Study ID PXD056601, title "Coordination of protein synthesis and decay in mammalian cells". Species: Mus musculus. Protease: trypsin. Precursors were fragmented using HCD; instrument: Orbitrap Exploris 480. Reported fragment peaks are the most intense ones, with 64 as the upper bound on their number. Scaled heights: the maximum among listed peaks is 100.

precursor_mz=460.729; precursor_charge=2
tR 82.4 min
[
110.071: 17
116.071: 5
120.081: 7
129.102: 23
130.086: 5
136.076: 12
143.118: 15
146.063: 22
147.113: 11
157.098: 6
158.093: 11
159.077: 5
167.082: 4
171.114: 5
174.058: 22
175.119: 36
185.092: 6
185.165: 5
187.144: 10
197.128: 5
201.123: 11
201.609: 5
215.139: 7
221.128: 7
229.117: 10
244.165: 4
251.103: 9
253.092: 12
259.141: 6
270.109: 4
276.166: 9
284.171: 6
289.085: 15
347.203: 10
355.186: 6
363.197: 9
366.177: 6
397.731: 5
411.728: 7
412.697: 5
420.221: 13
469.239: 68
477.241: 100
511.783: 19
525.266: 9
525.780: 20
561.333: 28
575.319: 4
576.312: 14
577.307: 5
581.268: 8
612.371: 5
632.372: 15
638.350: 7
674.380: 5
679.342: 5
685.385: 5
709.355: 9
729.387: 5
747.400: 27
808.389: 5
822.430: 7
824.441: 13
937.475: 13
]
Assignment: [Acetyl]-MDATLTAR - 98%
Chemical formula: C37H65N11O14S; Calculated monoisotopic mass: 919.4433 Da; Bonds covered: 5 of 7
Peak identities: 175.119 is y1 +R; 347.203 is y3 +TA; 561.333 is y5 +TL; 632.372 is y6 +A; 747.400 is y7 +D; 174.058 is b1 +[Acetyl]-M; 289.085 is b2 +D; 158.093 is y1-NH3; 729.387 is y7-H2O; 146.063 is a1
Probably co-isolated: LDKSQIHDIVLVGGSTR, 4+, precursor 460.26. Ions: 229.117 is b2; 276.166 is y2; 363.197 is y3; 420.221 is y4; 477.241 is y5; 576.312 is y6; 685.385 is b6; 937.475 is b8